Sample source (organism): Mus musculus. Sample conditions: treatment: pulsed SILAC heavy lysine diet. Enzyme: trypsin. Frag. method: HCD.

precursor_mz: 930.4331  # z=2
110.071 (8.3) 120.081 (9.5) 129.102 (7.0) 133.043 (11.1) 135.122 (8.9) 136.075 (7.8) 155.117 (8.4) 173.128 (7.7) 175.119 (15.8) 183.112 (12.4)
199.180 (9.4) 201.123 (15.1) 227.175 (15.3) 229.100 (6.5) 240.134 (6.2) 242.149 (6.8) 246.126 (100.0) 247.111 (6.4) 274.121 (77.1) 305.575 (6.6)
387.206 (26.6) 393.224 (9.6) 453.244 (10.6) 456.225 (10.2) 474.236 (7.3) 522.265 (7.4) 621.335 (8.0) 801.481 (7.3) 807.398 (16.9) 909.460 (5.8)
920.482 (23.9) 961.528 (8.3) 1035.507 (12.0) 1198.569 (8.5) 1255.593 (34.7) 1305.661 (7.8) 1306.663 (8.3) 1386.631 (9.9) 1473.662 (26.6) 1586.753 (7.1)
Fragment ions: 175.119 y1 +R, 393.224 y3 +FA, 522.265 y4 +E, 621.335 y5 +V, 807.398 y7 +GE, 920.482 y8 +L, 1035.507 y9 +D, 1198.569 y10 +Y, 1255.593 y11 +G, 1386.631 y12 +M, 1473.662 y13 +S, 1586.753 y14 +I, 274.121 b2 +C(+57.02)L, 387.206 b3 +I, 474.236 b4 +S, 456.225 b4-H2O, 133.043 a1, 246.126 a2, 173.128 internal IS-CO, 183.112 internal IS-H2O, 199.180 internal LI-CO, 201.123 internal IS, 227.175 internal LI, 120.081 F immonium, 136.075 Y immonium
Candidate: C(+57.02)LISMGYDLGEVEFAR
Confidence: 99%
Modified residues: carbamidomethylation on C1; Chemical formula: C81H126N20O26S2; Theoretical neutral mass: 1858.8594 Da; Error: -4.1 ppm; Cleavages seen: 12 of 15; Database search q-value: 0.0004; From protein: Alpha-actinin-3 (Actn3, O88990); Protein positions: 787-802; Organism: Mus musculus; Observed mass: 1858.852 Da; Cleavage: one end was not made by the enzyme; Order not shown by the fragments: C1-L2, G10-E11, F14-A15